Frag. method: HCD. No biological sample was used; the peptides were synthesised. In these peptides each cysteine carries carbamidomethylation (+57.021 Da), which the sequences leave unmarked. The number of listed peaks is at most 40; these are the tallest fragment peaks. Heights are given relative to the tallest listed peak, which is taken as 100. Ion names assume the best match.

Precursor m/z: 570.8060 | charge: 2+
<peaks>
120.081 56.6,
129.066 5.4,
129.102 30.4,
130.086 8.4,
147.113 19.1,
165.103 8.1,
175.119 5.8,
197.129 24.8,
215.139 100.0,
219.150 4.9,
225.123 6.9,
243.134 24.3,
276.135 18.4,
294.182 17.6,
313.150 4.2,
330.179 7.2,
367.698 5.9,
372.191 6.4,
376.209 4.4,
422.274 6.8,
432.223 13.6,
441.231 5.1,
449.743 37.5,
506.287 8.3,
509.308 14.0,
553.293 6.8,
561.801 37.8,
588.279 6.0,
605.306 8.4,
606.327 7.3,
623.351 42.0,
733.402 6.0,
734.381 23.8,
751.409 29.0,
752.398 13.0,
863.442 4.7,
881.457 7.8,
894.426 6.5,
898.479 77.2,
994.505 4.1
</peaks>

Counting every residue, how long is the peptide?
9 amino acid residues.

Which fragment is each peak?
215.139: a2 | 898.479: y7 | 120.081: F immonium | 623.351: y5 | 561.801: precursor-H2O(2+) | 449.743: y7(2+) | 129.102: y1-H2O | 751.409: y6 | 243.134: b2 | 734.381: y6-NH3 | 147.113: y1 | 276.135: int(FQ) | 294.182: y2 | 509.308: y4 | 130.086: y1-NH3 | 506.287: y8(2+) | 881.457: y7-NH3 | 606.327: y5-NH3 | 330.179: int(NSK) | 225.123: b2-H2O | 422.274: y3 | 372.191: b3-H2O | 733.402: y6-H2O | 367.698: y6-NH3(2+) | 441.231: y7-NH3(2+) | 376.209: y6(2+) | 994.505: b8

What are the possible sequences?
EIFQNSKFK
Assignment confidence: almost certain

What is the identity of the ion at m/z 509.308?
m/z 509.308 represents y4, namely the last 4 residues (SKFK), charge 1+.